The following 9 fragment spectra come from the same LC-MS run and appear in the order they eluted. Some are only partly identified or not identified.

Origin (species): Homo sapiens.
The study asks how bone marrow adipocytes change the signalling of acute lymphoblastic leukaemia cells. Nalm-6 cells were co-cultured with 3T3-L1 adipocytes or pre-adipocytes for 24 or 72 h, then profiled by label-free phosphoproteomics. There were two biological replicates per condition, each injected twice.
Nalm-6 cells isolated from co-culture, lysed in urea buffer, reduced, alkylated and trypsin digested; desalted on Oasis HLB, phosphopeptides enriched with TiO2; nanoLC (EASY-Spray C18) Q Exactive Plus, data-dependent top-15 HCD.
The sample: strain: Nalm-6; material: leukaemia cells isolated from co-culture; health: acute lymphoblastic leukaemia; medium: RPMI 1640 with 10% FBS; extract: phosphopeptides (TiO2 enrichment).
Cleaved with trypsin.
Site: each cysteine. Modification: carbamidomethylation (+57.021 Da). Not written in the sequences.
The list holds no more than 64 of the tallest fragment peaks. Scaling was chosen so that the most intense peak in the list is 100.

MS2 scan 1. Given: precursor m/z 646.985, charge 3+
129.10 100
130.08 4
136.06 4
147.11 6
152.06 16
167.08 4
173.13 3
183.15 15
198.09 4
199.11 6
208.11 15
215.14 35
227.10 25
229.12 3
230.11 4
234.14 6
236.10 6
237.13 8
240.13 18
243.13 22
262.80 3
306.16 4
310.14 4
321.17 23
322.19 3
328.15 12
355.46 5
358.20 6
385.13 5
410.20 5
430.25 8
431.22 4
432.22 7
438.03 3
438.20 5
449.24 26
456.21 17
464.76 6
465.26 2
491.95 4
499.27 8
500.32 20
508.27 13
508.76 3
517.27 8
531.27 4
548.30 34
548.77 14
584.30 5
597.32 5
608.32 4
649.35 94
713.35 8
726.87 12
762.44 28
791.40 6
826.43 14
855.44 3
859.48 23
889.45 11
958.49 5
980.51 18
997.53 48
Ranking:
  LEKPETQSS(+79.97)PITVQSSK - very likely
  LEKPETQS(+79.97)SPITVQSSK - long shot
The peaks do not settle the modification site.
Share of listed intensity explained: 63%
Backbone bonds with an ion: 11 of 16
Species: Homo sapiens
Ions assigned (top candidate): [(129.10, "y1-H2O"), (147.11, "y1"), (199.11, "internal-PE-CO"), (215.14, "a2"), (227.10, "internal-PE"), (230.11, "internal-TQ"), (234.14, "y2"), (243.13, "b2"), (310.14, "internal-PET-H2O"), (321.17, "y3"), (328.15, "internal-PET"), (430.25, "y8++"), (431.22, "y4-H2O"), (432.22, "y4-NH3"), (449.24, "y4"), (456.21, "internal-PETQ"), (464.76, "y9-H3PO4++"), (508.27, "y10-H3PO4++"), (531.27, "y5-NH3"), (548.30, "y5"), (597.32, "b5"), (649.35, "y6"), (762.44, "y7"), (826.43, "b7"), (859.48, "y8")]

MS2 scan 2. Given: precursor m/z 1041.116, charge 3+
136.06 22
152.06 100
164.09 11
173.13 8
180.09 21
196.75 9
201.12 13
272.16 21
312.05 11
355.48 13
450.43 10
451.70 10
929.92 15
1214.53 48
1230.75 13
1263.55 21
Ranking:
  SLAASS(+79.97)PPPCSQPSQCPEEKPQESSPMK - toss-up
  SLAAS(+79.97)SPPPCSQPSQCPEEKPQESSPMK - long shot
The peaks do not settle the modification site.
Ions assigned (top candidate): [(173.13, "a2"), (201.12, "b2"), (272.16, "b3"), (929.92, "y16++"), (1214.53, "y21++")]

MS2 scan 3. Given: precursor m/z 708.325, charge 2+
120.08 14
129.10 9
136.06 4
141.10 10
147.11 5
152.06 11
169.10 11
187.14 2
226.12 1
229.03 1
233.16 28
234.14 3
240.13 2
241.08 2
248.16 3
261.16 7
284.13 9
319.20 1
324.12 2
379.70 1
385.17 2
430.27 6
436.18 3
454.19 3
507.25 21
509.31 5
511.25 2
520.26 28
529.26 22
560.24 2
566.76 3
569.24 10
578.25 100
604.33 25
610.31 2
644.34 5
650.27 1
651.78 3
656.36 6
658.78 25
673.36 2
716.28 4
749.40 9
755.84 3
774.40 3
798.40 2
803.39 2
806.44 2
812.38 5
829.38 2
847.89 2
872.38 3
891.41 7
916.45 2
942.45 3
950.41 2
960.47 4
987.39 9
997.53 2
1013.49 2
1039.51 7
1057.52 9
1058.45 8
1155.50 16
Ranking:
  LFPADTS(+79.97)PSTATK - very likely
  LFPADT(+79.97)SPSTATK - long shot
The peaks do not settle the modification site.
Share of listed intensity explained: 60%
Backbone bonds with an ion: 8 of 12
Species: Homo sapiens
Ions assigned (top candidate): [(120.08, "imm(F)"), (129.10, "y1-H2O"), (141.10, "internal-PA-CO"), (147.11, "y1"), (169.10, "internal-PA"), (233.16, "a2"), (248.16, "y2"), (261.16, "b2"), (284.13, "internal-PAD"), (319.20, "y3"), (385.17, "internal-PADT"), (529.26, "y11-H3PO4++"), (569.24, "y11-H2O++"), (578.25, "y11++"), (604.33, "y6"), (651.78, "y12++"), (673.36, "y7-H3PO4"), (774.40, "y8-H3PO4"), (872.38, "y8"), (960.47, "y10-H3PO4"), (987.39, "y9"), (1057.52, "y11-H3PO4"), (1155.50, "y11")]

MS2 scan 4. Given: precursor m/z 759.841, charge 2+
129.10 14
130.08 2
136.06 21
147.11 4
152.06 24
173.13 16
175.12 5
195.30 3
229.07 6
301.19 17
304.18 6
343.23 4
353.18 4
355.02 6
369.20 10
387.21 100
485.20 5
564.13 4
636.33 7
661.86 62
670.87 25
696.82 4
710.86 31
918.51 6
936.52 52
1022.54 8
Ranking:
  RFT(+79.97)PPSTALS(+79.97)PGK - toss-up
  RFT(+79.97)PPS(+79.97)TALSPGK - long shot
  RFT(+79.97)PPST(+79.97)ALSPGK - long shot
The peaks do not settle the modification site.
Species: Homo sapiens
Ions assigned (top candidate): [(129.10, "y1-H2O"), (147.11, "y1"), (301.19, "y3"), (304.18, "b2"), (387.21, "b3-H3PO4"), (485.20, "b3"), (710.86, "precursor-H3PO4++"), (936.52, "y10-H3PO4")]

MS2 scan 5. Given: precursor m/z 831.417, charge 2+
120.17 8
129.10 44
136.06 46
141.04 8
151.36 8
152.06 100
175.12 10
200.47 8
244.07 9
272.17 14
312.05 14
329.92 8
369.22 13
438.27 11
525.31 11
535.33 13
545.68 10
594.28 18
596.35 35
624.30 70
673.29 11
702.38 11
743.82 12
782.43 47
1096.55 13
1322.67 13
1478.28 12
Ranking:
  KILNDLS(+79.97)SDAPGVPR - toss-up
  KILNDLSS(+79.97)DAPGVPR - toss-up
The peaks do not settle the modification site.
Species: Homo sapiens
Ions assigned (top candidate): [(175.12, "y1"), (272.17, "y2"), (525.31, "y5"), (596.35, "y6"), (782.43, "precursor-H3PO4++"), (1322.67, "y13-H3PO4")]

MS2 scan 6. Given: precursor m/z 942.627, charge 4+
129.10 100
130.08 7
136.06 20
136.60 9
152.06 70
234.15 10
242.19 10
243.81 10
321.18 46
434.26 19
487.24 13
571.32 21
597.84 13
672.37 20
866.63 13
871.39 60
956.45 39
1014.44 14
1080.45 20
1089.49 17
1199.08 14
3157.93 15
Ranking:
  KIALES(+79.97)EGRPEEQMESDNCS(+79.97)GGDDDWTHLSSK - long shot
  KIALESEGRPEEQMES(+79.97)DNCS(+79.97)GGDDDWTHLSSK - long shot
  KIALES(+79.97)EGRPEEQMES(+79.97)DNCSGGDDDWTHLSSK - long shot
The peaks do not settle the modification site.
Ions assigned (top candidate): [(129.10, "y1-H2O"), (234.15, "y2"), (242.19, "b2"), (321.18, "y3"), (434.26, "y4"), (487.24, "y8++"), (571.32, "y5"), (672.37, "y6"), (956.45, "y8-NH3")]

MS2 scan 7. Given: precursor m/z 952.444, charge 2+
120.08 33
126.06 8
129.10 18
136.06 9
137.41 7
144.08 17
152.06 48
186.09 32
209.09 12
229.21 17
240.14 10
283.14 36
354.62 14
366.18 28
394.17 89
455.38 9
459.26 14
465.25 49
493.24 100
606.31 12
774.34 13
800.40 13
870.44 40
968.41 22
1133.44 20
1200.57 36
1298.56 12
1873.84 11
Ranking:
  (-17.03)-QPGQVIGATTPSTGS(+79.97)PTNK - likely
  (-17.03)-QPGQVIGATTPS(+79.97)TGSPTNK - long shot
  (-17.03)-QPGQVIGATTPST(+79.97)GSPTNK - long shot
The peaks do not settle the modification site.
Species: Homo sapiens
Ions assigned (top candidate): [(129.10, "y1-H2O"), (186.09, "internal-GQ"), (209.09, "b2"), (283.14, "internal-PGQ"), (366.18, "a4"), (394.17, "b4"), (459.26, "y4"), (465.25, "a5"), (493.24, "b5"), (606.31, "b6"), (870.44, "y9-H3PO4"), (968.41, "y9"), (1200.57, "y13-H3PO4"), (1298.56, "y13")]

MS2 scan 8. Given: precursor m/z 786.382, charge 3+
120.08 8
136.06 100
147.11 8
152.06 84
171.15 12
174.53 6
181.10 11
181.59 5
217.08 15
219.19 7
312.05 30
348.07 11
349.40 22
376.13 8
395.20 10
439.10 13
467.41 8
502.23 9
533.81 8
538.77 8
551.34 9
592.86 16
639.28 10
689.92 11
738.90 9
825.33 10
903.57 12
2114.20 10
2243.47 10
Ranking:
  SEINQQT(+79.97)PPT(+79.97)PTPRPPLPVK - very likely
Share of listed intensity explained: 17%
Backbone bonds with an ion: 5 of 19
Species: Homo sapiens
Ions assigned: [(147.11, "y1"), (217.08, "b2"), (551.34, "y10++"), (592.86, "y11-H3PO4++"), (689.92, "y13-H3PO4++"), (738.90, "y13++"), (903.57, "y8")]

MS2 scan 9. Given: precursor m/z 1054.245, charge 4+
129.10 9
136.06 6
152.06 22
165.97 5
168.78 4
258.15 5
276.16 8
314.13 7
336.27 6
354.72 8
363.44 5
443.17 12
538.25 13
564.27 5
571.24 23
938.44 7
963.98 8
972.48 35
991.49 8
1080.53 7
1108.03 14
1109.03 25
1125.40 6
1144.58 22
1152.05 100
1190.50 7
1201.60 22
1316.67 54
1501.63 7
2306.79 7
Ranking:
  LS(+79.97)AEYEKVELPSEEQVSGSQGPSEEKPAPLATEVFDEK - toss-up
  LSAEYEKVELPS(+79.97)EEQVSGSQGPSEEKPAPLATEVFDEK - long shot
The peaks do not settle the modification site.
Ions assigned (top candidate): [(129.10, "y1-H2O"), (258.15, "y2-H2O"), (276.16, "y2"), (314.13, "internal-PSE"), (443.17, "internal-PSEE"), (538.25, "y4"), (571.24, "internal-PSEEQ"), (938.44, "y8"), (963.98, "y18-NH3++"), (972.48, "y18++"), (1144.58, "b10-H3PO4"), (1152.05, "y22++"), (1201.60, "y23++"), (1316.67, "y12")]